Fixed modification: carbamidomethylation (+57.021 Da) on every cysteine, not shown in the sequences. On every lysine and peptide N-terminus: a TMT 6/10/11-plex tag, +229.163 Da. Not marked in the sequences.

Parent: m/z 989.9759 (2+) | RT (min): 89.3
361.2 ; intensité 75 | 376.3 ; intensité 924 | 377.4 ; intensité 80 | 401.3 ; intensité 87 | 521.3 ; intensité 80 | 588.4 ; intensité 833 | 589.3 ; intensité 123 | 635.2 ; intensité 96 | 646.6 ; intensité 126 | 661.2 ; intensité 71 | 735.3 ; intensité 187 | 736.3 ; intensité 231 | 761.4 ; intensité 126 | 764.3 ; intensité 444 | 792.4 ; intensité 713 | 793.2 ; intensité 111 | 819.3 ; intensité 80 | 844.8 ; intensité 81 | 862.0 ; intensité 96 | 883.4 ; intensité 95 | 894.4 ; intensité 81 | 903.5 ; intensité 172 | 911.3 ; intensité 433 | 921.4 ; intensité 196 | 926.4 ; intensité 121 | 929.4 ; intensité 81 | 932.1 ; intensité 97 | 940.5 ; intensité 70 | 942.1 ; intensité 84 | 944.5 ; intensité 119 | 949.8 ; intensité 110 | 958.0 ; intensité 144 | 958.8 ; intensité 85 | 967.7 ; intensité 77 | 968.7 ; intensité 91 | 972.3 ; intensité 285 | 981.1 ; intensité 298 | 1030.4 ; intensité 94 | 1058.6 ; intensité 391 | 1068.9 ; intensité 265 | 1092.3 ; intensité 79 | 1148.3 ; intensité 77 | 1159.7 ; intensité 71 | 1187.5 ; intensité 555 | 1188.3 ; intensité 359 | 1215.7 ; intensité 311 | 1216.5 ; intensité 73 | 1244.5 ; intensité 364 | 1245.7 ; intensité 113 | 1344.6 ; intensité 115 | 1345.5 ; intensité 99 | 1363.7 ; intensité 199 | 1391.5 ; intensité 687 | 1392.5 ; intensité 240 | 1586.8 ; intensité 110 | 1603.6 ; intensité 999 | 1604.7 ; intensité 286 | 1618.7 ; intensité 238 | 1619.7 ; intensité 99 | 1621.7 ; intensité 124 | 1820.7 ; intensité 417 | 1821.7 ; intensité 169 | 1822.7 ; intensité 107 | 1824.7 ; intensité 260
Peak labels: b1+ (361.2), y1+ (376.3), y1+ iso1 (377.4), b2+ (521.3), y3+ (588.4), y3+ iso1 (589.3), b3+ (635.2), y4+ (735.3), a4+ (736.3), b4+ (764.3), y5+ (792.4), a5+ (883.4), b5-NH3+ (894.4), y6-H2O+ (903.5), b5+ (911.3), y6+ (921.4), parent-H2O++ (981.1), b6+ (1058.6), b7+ (1187.5), b7+ iso1 (1188.3), y8+ (1215.7), b8+ (1244.5), b8+ iso1 (1245.7), y9+ (1344.6), y9+ iso1 (1345.5), b9+ (1391.5), b9+ iso1 (1392.5), b11+ (1603.6), b11+ iso1 (1604.7), y11+ (1618.7), y11+ iso1 (1619.7)
Proposed peptides:
#1 MCNEFFEGFPDK - 0.99
Chemical formula: C84[13C]8H133N17[15N]2O25S2; Calculated monoisotopic mass: 1977.9371 Da; Precursor error: +0.1 ppm; Explained intensity: 70%; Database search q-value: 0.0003; Protein's organism: Homo sapiens; Observed mass: 1977.937 Da; Residues whose order the peaks leave open: P10-D11

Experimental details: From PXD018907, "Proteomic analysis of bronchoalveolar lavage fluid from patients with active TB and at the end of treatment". The sample was obtained from Homo sapiens. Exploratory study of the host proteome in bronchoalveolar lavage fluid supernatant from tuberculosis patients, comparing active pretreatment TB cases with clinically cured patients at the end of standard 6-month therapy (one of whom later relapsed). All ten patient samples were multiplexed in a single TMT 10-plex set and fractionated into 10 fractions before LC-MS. Conditions of this sample: material: bronchoalveolar lavage fluid supernatant; mixed groups: active TB pretreatment and end of treatment in one TMT set; extract: albumin and IgG depleted, C18 StageTip fractionated peptides; fraction: fraction 4. The sample was digested using trypsin. The spectra come from Orbitrap Fusion Lumos, and fragmentation was by CID. The fragment scans are low resolution (about ±0.5 m/z).